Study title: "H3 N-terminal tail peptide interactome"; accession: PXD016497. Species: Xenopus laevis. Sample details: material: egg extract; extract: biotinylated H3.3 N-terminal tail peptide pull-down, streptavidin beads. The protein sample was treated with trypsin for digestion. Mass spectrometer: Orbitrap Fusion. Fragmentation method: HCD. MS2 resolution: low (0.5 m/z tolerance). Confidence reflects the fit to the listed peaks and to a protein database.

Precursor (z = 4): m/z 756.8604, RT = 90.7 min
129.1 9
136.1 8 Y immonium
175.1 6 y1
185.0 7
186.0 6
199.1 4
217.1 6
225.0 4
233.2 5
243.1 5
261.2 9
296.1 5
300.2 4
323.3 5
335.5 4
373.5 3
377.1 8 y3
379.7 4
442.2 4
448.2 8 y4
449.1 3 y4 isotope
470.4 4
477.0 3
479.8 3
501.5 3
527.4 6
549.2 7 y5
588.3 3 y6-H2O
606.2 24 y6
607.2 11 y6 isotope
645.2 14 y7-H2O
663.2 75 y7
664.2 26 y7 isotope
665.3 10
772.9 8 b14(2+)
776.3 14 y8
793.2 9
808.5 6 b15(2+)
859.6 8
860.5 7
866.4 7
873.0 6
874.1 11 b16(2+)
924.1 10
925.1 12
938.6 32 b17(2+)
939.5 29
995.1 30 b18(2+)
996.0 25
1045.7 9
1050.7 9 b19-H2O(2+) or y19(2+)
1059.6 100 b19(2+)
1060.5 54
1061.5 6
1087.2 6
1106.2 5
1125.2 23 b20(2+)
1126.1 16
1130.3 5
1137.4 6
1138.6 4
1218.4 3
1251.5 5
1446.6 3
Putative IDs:
  ASLEGTLHDTEARYAMELEMLGGTAMAR 0.98
Modifications: none | Chemical formula: C126H206N36O44S3 | Precursor mass error: -0.9 ppm | Bond coverage: 13 of 27 | Neutral mass: 3023.412 Da